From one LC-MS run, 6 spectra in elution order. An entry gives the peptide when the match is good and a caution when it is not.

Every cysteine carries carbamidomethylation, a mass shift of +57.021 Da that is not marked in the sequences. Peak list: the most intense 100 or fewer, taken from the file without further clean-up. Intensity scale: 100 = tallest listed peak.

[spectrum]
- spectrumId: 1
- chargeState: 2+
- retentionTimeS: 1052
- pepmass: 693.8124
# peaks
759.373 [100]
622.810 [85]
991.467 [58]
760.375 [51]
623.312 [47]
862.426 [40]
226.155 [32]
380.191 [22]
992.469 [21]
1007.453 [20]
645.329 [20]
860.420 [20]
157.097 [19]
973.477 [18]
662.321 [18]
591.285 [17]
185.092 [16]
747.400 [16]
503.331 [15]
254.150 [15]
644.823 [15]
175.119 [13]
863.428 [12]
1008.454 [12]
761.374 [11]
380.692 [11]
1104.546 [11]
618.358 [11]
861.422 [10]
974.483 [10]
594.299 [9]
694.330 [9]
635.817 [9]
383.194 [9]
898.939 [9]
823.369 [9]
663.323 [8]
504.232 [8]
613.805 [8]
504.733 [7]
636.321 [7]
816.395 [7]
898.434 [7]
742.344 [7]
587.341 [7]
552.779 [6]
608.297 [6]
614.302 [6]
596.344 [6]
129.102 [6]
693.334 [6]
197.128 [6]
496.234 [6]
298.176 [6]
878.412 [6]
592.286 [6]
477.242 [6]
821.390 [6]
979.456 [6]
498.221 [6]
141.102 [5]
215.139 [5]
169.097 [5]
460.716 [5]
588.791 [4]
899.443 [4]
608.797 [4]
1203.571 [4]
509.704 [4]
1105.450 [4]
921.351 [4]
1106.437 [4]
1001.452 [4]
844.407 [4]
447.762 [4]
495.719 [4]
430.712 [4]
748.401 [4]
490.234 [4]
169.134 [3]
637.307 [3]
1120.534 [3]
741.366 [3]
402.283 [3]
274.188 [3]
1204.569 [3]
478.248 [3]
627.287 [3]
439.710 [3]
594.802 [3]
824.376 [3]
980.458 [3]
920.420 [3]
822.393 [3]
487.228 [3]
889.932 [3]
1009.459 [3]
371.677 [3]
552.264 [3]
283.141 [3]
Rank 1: TT(ph)IEDEDTKVR (90%) or T(ph)TIEDEDTKVR (5%)
Too few site-determining ions to place the modification firmly.
Share of listed intensity explained: 26%; Bonds covered: 9 of 10; Organism: Mus musculus
Fragment ions (first sequence):
  991.467 y8
  862.426 y7
  992.469 y8 isotope
  645.329 precursor-H3PO4 2+ isotope
  185.092 b2-H3PO4
  747.400 y6
  503.331 y4
  644.823 precursor-H3PO4 2+
  175.119 y1
  863.428 y7 isotope
  1104.546 y9
  618.358 y5
  594.299 y10-H3PO4 2+
  552.779 y9 2+
  496.234 y8 2+
  298.176 b3-H3PO4
  748.401 y6 isotope
  402.283 y3
  274.188 y2
  594.802 y10-H3PO4 2+ isotope
  487.228 y8-H2O 2+

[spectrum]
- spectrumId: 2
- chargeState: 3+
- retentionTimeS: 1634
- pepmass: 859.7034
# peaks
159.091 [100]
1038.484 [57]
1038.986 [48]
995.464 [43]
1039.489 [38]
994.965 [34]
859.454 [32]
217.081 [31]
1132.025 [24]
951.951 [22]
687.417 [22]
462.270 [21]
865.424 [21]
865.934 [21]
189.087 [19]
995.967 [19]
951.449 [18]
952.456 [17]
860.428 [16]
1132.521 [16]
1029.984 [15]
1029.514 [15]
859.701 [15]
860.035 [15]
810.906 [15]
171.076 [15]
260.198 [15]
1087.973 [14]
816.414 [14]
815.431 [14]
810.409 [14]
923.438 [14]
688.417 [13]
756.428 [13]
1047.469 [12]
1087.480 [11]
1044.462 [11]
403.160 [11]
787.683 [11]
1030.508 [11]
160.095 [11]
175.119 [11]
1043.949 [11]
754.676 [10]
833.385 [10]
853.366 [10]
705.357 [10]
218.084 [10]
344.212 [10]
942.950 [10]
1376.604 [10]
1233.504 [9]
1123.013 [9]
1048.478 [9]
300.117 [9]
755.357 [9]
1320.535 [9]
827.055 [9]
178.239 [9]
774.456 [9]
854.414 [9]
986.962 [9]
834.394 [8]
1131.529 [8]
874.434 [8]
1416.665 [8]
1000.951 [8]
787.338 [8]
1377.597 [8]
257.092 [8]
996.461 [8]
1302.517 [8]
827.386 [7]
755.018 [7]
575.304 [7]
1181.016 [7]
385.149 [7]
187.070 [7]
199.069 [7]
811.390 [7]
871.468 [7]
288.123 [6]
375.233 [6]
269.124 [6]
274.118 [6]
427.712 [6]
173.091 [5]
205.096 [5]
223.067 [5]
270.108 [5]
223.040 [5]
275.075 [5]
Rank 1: TDWSSGDASRPSSDSADS(ph)PKSSLR as its M+1 isotope (98%)
Share of listed intensity explained: 58%; Bonds covered: 8 of 23; Organism: Mus musculus
Fragment ions:
  159.091 imm W
  1038.484 y21-H3PO4 2+
  1038.986 y21-H3PO4 2+ isotope
  995.464 y20-H3PO4 2+ isotope
  1039.489 y21-H3PO4 2+ 2nd isotope
  994.965 y20-H3PO4 2+
  217.081 b2
  1132.025 y22-H3PO4 2+ isotope
  951.951 y19-H3PO4 2+ isotope
  687.417 y6
  462.270 y4
  865.424 y17-H3PO4 2+
  189.087 a2
  995.967 y20-H3PO4 2+ 2nd isotope
  951.449 y19-H3PO4 2+
  952.456 y19-H3PO4 2+ 2nd isotope
  1132.521 y22-H3PO4 2+ 2nd isotope
  1029.514 y10-H3PO4
  1087.973 y21 2+ isotope
  688.417 y6 isotope
  756.428 y7-H3PO4
  1087.480 y21 2+
  403.160 b3
  160.095 imm W isotope
  175.119 y1
  1043.949 y20 2+
  853.366 precursor-H2O 3+
  218.084 b2 isotope
  344.212 y6 2+
  854.414 y7
  1131.529 y22-H3PO4 2+
  996.461 y20-H3PO4 2+ 3rd isotope
  385.149 b3-H2O
  187.070 int. DA
  199.069 b2-H2O
  871.468 y8-H3PO4
  375.233 y3
  274.118 int. WS
  427.712 y7 2+

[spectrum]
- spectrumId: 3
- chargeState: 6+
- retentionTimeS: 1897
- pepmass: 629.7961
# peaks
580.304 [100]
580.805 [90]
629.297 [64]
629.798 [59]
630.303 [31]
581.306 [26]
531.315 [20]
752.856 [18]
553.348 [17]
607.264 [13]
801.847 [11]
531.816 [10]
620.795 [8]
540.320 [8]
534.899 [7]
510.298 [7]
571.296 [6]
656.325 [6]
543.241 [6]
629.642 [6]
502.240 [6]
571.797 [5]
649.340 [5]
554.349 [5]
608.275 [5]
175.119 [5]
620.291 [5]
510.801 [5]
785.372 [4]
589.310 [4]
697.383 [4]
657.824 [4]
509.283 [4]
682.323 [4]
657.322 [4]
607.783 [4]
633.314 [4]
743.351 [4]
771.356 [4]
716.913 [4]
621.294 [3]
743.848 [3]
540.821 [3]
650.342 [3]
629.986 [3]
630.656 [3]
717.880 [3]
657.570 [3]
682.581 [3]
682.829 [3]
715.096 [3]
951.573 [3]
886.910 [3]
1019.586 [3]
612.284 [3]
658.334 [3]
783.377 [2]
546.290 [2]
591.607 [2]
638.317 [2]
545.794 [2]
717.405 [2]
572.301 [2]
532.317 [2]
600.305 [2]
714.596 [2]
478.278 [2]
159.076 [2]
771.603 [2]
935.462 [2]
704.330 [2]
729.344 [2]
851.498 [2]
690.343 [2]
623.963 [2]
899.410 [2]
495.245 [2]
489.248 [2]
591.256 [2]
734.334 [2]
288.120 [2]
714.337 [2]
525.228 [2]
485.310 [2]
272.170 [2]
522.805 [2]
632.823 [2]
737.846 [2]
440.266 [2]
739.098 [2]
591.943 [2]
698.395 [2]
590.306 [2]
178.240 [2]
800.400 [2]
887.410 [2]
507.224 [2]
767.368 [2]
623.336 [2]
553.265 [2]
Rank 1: ESEKSLENETLN(deam)KEEDCHS(ph)PTSKPPKPDQPLK as its M+1 isotope (25%) or ESEKSLENETLNKEEDCHS(ph)PTSKPPKPDQPLK as its M+2 isotope (20%) or ES(ph)EKSLENETLNKEEDCHSPTSKPPKPDQPLK as its M+2 isotope (15%) or ESEKS(ph)LENETLNKEEDCHSPTSKPPKPDQPLK as its M+2 isotope (15%)
Fragment ions (first sequence):
  510.298 y9 2+
  656.325 b6-H2O
  543.241 b5-H2O
  510.801 y9 2+ isotope
  785.372 b7-H2O
  697.383 y6
  743.351 b13-H2O 2+
  716.913 y13 2+
  743.848 b13-H2O 2+ isotope
  1019.586 y9
  478.278 y13 3+
  899.410 b8-H2O
  714.337 y18 3+
  485.310 y4
  800.400 y14 2+

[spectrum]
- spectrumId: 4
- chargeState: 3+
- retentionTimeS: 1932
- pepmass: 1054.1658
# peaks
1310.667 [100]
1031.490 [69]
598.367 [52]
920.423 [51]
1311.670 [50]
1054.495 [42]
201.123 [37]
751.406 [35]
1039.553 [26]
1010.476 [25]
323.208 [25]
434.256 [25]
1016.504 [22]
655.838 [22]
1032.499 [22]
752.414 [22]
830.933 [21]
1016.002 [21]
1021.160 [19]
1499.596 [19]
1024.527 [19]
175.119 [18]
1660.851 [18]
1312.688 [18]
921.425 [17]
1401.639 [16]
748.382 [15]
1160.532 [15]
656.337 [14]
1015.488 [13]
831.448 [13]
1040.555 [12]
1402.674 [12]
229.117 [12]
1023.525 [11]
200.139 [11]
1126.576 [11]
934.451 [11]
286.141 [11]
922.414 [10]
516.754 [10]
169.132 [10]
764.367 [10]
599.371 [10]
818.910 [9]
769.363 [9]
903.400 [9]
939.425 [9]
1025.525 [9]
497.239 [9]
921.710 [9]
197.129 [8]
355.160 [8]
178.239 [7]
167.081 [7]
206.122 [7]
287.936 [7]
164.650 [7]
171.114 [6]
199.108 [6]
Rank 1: YGGSVGSRSS(ph)PPATDPGPVPSSPSQEPPTKR as its M+1 isotope (70%) or YGGSVGSRS(ph)SPPATDPGPVPSSPSQEPPTKR as its M+1 isotope (15%)
Too few site-determining ions to place the modification firmly.
Fragment ions (first sequence):
  1310.667 y12
  598.367 y5
  920.423 b10-H3PO4
  1311.670 y12 isotope
  1039.553 y9
  655.838 y12 2+
  830.933 y16 2+
  1021.160 precursor-H3PO4 3+
  1499.596 b15
  175.119 y1
  1660.851 y16
  921.425 b10-H3PO4 isotope
  1401.639 b15-H3PO4
  656.337 y12 2+ isotope
  1040.555 y9 isotope
  1126.576 y10
  169.132 int. PV-CO
  764.367 b8
  599.371 y5 isotope
  197.129 int. PV
  355.160 int. QEP
  171.114 int. PT-CO
  199.108 int. PT

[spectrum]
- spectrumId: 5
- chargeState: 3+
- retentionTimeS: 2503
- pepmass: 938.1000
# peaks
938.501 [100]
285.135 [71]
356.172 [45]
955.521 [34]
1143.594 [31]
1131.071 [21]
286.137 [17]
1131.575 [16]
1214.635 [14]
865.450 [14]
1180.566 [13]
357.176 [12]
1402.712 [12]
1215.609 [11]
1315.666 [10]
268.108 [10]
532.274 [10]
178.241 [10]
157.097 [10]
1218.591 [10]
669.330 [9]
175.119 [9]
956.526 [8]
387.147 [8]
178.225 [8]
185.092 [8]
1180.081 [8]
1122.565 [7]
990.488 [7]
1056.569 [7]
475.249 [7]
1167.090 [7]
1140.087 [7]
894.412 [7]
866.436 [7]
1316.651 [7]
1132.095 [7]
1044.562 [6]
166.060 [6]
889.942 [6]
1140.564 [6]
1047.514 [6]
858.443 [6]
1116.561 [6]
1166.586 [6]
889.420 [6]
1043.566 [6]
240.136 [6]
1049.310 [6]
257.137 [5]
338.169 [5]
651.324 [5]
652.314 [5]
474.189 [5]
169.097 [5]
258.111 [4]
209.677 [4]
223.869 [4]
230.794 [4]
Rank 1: FHAPALGPEPAART(ph)PEGS(ph)PVHGSGPSK as its M+1 isotope (90%)
Share of listed intensity explained: 32%; Bonds covered: 7 of 26; Organism: Mus musculus
Fragment ions:
  285.135 b2
  356.172 b3
  286.137 b2 isotope
  865.450 y9
  357.176 b3 isotope
  1315.666 b13
  532.274 y6
  157.097 y3-H2O 2+
  669.330 y7
  475.249 y5
  240.136 int. APA
  257.137 a2
  651.324 y7-H2O
  652.314 y7-NH3

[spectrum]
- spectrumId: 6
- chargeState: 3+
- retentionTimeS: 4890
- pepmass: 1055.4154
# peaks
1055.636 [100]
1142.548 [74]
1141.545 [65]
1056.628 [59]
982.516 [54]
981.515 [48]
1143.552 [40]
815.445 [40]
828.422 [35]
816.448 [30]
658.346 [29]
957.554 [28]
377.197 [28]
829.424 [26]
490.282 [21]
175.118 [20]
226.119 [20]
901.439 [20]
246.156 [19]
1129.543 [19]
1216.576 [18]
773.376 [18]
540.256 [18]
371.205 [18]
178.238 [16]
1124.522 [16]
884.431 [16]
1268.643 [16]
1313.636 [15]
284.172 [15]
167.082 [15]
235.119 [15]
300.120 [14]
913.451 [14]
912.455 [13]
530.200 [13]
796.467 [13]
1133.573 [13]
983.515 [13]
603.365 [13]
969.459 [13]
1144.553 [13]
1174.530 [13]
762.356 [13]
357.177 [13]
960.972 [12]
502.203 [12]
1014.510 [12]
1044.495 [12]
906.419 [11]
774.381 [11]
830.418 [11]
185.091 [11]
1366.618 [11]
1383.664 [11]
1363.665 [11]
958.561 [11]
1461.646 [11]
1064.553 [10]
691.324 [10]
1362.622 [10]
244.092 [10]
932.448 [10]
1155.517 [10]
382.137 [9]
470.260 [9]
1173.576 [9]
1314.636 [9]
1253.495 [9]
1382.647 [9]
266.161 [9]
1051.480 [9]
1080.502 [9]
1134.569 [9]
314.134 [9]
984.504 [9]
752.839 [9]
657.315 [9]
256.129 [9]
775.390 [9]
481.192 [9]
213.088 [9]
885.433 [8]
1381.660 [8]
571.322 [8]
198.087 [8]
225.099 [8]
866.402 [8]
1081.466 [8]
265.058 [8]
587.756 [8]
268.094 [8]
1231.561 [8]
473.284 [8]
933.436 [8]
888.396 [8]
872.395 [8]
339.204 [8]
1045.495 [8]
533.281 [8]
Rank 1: DMPHPLAGSS(ph)SEEAVGGDST(ph)PS(ph)PDLLMAR (20%) or DMPHPLAGSSS(ph)EEAVGGDST(ph)PS(ph)PDLLMAR (15%) or DMPHPLAGSS(ph)SEEAVGGDS(ph)TPS(ph)PDLLMAR (15%) or DMPHPLAGSSSEEAVGGDS(ph)T(ph)PS(ph)PDLLMAR (15%)
Too few site-determining ions to place the modification firmly.
Fragment ions (first sequence):
  982.516 y9-H3PO4 isotope
  981.515 y9-H3PO4
  815.445 y7
  816.448 y7 isotope
  377.197 y3
  490.282 y4
  175.118 y1
  246.156 y2
  540.256 y9 2+
  983.515 y9-H3PO4 2nd isotope
  603.365 y5
  762.356 b7
  906.419 b9
  691.324 b6
  481.192 b4
  888.396 b9-H2O

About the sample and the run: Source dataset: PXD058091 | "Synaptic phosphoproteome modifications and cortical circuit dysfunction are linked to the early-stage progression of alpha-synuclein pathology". The sample is from Mus musculus. Recorded for this sample: strain: C57; material: sensorimotor cortex homogenate; treatment: alpha-synuclein preformed fibrils; time: 3 months post-injection; extract: phosphopeptide enrichment (PolyMAC). Proteolysis was carried out with trypsin. How were the spectra acquired? On Orbitrap Fusion Lumos, using HCD.